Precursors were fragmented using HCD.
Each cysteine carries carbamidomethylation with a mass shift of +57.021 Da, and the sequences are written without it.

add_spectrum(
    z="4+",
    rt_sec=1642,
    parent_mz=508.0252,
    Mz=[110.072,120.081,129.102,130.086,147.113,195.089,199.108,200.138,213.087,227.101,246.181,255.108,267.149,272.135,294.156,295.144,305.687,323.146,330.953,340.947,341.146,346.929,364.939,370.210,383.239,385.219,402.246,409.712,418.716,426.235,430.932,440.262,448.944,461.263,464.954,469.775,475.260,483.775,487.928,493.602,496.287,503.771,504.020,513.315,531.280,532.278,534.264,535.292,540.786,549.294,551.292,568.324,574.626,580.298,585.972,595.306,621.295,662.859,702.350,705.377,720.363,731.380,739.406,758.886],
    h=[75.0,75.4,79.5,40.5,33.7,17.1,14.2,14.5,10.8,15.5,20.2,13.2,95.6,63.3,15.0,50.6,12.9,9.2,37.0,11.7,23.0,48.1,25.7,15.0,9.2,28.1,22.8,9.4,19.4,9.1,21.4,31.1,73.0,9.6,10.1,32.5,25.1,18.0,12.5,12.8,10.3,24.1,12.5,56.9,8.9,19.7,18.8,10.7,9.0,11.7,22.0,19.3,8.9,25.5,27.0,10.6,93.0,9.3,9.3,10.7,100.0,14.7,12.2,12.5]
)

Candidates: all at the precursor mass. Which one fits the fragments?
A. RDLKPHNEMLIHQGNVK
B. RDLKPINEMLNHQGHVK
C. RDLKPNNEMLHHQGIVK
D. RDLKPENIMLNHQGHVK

Candidate D.

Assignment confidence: 0.99
Identified fragments:
- Imm-H, 110.072
- y1-H2O, 129.102
- y1-NH3, 130.086
- y1, 147.113
- y2, 246.181
- b2-NH3, 255.108
- b2, 272.135
- internal GHV, 294.156
- b5 2+, 305.687
- internal HQG, 323.146
- internal PEN, 341.146
- b6 2+, 370.210
- y3, 383.239
- b3, 385.219
- b7-NH3 2+, 418.716
- y4, 440.262
- b8-NH3 2+, 475.260
- b8 2+, 483.775
- b12 3+, 487.928
- b4-NH3, 496.287
- p-NH3 4+, 503.771
- p-NH3 4+ 13C, 504.020
- b4, 513.315
- y9 2+, 532.278
- b9-NH3 2+, 540.786
- b9 2+, 549.294
- y5-NH3, 551.292
- y5, 568.324
- y10-NH3 2+, 580.298
- b15 3+, 595.306
- b11 2+, 662.859
- y6, 705.377
- b12 2+, 731.380
- b6, 739.406
- y13 2+, 758.886